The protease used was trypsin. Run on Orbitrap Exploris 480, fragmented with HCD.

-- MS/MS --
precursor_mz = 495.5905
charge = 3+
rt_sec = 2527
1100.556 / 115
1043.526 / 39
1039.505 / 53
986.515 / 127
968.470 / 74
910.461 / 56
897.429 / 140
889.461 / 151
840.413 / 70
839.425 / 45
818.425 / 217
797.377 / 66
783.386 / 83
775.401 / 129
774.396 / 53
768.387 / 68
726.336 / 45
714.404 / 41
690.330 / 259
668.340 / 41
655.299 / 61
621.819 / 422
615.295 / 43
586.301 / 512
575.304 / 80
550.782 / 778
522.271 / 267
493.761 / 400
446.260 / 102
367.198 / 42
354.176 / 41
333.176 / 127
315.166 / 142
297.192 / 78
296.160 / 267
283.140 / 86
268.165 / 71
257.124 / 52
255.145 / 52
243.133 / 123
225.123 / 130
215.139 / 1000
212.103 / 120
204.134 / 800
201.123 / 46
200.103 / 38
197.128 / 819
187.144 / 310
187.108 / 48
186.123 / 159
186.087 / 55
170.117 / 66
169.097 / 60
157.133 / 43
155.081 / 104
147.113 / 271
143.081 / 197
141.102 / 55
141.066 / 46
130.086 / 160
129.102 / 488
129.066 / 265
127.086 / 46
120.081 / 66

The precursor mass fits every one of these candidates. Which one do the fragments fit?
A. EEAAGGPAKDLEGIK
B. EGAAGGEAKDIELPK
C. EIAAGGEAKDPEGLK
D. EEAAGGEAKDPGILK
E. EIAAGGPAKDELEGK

E fits best. b and y ions matched: 3 for A, 2 for B, 12 for C, 2 for D and 19 for E.

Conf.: near certain
Annotation:
127.086,int GP-CO
129.066,int AG
129.102,y1-H2O
130.086,y1-NH3
141.102,int PA-CO
143.081,int AA
147.113,y1
155.081,int GP
169.097,int PA
186.087,int AGG
186.123,y2-H2O
187.108,y2-NH3
200.103,int AAG
204.134,y2
212.103,int GGP
215.139,a2
225.123,b2-H2O
243.133,b2
257.124,int AAGG
283.140,int AGGP
296.160,b3-H2O
297.192,int PAK
315.166,y3-H2O
333.176,y3
367.198,b4-H2O
446.260,y4
493.761,y9++
522.271,y10++
550.782,y11++
575.304,y5
586.301,y12++
621.819,y13++
690.330,y6
818.425,y7
889.461,y8
910.461,b10
986.515,y9
1039.505,b11
1043.526,y10
1100.556,y11